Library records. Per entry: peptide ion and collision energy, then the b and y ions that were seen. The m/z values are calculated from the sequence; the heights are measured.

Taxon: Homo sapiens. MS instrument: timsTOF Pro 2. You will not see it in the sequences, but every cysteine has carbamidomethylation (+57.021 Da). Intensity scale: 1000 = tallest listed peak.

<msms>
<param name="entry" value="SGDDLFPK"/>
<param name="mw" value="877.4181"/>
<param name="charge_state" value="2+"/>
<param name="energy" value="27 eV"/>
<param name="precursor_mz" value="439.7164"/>
<Mz>244.166 391.234 504.318 619.345 635.267 734.372 791.393</Mz>
<intensity>923 542 815 798 696 1000 452</intensity>
<ion>"y2" "y3" "y4" "y5" "b6" "y6" "y7"</ion>
</msms>

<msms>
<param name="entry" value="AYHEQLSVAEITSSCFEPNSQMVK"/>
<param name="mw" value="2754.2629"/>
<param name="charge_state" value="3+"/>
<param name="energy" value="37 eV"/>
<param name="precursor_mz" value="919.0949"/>
<Mz>372.167 402.208 466.729 500.248 501.209 540.263 564.770 621.312 629.268 671.836 706.355 707.310 742.352 757.834 803.408 814.376 829.384 838.883 878.898 912.417 914.416 928.452 932.451 963.950 976.938 999.489 1025.465 1079.519 1082.486 1128.532 1239.550 1241.616 1255.552 1305.086 1342.620 1342.664 1413.614 1514.661 1627.745 1676.758</Mz>
<intensity>85 263 125 198 125 102 244 249 50 260 107 127 251 107 1000 125 137 102 99 203 112 129 380 87 238 84 62 180 45 90 50 117 136 135 65 80 71 78 50 52</intensity>
<ion>"b3" "y7++" "y8++" "b9++" "b4" "y9++" "b10++" "b11++" "b5" "b12++" "y6" "y12++" "b6" "y13++" "y7" "y14++" "b7" "b15++" "y15++" "b16++" "y16++" "b8" "y8" "y17++" "b17++" "b9" "b18++" "y9" "b19++" "b10" "y10" "b11" "b22++" "b23++" "y23++" "b12" "y12" "y13" "y14" "b15"</ion>
</msms>

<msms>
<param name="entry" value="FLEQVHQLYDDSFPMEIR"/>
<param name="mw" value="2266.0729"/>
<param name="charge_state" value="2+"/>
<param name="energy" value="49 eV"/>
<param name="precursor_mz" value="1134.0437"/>
<Mz>518.261 617.329 645.339 754.388 879.439 882.447 994.466 995.531 1158.594 1273.621 1385.641 1513.699 1622.749 1650.758</Mz>
<intensity>713 394 942 623 705 738 1000 517 205 410 443 762 82 303</intensity>
<ion>"b4" "b5" "y5" "b6" "y7" "b7" "y8" "b8" "b9" "b10" "y11" "y12" "b13" "y13"</ion>
</msms>